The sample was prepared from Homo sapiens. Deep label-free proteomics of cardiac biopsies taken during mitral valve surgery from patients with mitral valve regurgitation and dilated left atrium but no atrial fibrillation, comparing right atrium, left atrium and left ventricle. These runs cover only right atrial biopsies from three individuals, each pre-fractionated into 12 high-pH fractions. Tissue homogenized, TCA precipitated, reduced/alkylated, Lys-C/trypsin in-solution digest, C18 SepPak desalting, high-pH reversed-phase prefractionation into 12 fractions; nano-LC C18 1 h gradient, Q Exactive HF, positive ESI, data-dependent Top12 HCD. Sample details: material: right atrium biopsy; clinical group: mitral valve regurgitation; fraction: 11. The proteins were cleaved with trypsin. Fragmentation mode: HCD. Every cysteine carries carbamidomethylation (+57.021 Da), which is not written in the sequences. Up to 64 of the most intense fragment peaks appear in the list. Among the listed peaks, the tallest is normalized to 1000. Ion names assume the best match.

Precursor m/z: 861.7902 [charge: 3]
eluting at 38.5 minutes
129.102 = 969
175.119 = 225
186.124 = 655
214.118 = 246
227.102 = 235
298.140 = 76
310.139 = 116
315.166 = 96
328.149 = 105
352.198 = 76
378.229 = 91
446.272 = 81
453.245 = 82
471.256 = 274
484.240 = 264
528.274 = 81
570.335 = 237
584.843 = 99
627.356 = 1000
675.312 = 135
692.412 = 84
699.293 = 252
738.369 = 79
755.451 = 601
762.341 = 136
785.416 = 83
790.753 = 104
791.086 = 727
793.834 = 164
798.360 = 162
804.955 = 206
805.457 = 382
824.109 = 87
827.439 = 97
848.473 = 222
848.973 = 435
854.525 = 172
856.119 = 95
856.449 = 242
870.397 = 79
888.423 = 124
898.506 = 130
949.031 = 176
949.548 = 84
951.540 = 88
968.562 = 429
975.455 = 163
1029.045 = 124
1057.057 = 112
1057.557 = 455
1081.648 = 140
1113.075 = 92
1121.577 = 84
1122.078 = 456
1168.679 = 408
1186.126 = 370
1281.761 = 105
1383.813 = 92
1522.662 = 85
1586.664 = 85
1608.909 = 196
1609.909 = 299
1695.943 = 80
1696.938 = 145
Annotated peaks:
- 175.12: y1
- 570.34: y5
- 627.36: y6
- 755.45: y7
- 378.23: y7(2+)
- 854.53: y8
- 968.56: y9
- 1081.65: y10
- 1168.68: y11
- 584.84: y11(2+)
- 1281.76: y12
- 1608.91: y15
- 804.96: y15(2+)
- 1695.94: y16
- 848.47: y16(2+)
- 1057.06: y20(2+)
- 1121.58: y21(2+)
- 790.75: y22(3+)
- 214.12: b2
- 471.26: b4
- 528.27: b5
- 888.42: b8
- 975.46: b9
- 951.54: y9-NH3
- 453.25: b4-H2O
- 186.12: a2
- 856.12: p-NH3(3+)
- 227.10: internal-PE
- 310.14: internal-PET-H2O
- 315.17: internal-KEG
- 328.15: internal-PET
- 805.46: y15(2+) M+1
- 848.97: y16(2+) M+1
- 856.45: p-NH3(3+) M+1
- 1609.91: y15 M+1
- 1696.94: y16 M+1
Peptide matches:
  NVKEGCTVSPETISLNVKGPGLQR | high, 99%
Modified residues: only the fixed ones
Mass error: +0.1 ppm
Bond coverage: 15 of 23
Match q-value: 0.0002
Species: Homo sapiens
Neutral mass: 2582.349 Da